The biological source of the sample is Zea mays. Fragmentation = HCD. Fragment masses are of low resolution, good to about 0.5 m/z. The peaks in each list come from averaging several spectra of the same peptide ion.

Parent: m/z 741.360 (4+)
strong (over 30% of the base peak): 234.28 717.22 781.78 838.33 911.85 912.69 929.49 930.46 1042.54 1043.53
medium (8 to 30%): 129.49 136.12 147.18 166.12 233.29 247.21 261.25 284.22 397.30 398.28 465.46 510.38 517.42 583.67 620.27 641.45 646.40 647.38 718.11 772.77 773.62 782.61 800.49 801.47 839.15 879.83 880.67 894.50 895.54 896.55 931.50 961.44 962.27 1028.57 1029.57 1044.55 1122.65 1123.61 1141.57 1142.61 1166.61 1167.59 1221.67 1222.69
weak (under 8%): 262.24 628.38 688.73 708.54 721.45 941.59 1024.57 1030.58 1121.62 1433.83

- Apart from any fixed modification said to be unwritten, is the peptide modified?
  Yes, report oxidation on M12.

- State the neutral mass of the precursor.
  2961.411 Da, from (m/z − 1.00728) × 4.

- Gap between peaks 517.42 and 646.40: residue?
  Difference 128.98, in line with glutamate (E) (residue mass 129.04).

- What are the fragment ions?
  y1+ +K = 147.18 | y2+ +S = 234.28 | y3+ +Y = 397.30 | y4+ +L = 510.38 | y5+ +M = 641.45 | y8+ +SNV = 941.59 | y9+ +S = 1028.57 | y10++ +H = 583.67 | y12++ +PI = 688.73 | y13++ +G = 717.22 | y14++ +E = 781.78 | y15++ +I = 838.33 | y16++ +M[Oxidation] = 911.85 | y17++ +V = 961.44 | b5+ = 517.42 | b6+ +E = 646.40 | b8+ +PG = 800.49 | b9+ +E = 929.49 | b9++ = 465.46 | b10+ +I = 1042.54 | b11+ +V = 1141.57 | b6-H2O+ = 628.38 | b10-H2O+ = 1024.57 | b11-H2O+ = 1123.61 | Imm-Y = 136.12 | y3+ isotope = 398.28 | b8+ isotope = 801.47 | b9+ isotope = 930.46

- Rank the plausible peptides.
  KGTDDEPGEIVM[Oxidation]IEGPIHSSNVMLYSK
Posterior probability: 0.99

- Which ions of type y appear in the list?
  y1, y2, y3, y4, y5, y8, y9, y10, y12, y13, y14, y15, y16 and y17.

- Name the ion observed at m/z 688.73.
  The signal at m/z 688.73 corresponds to y12++, namely the last 12 residues (PIHSSNVMLYSK), charge 2+.

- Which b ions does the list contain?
  b5, b6, b8, b9, b10 and b11.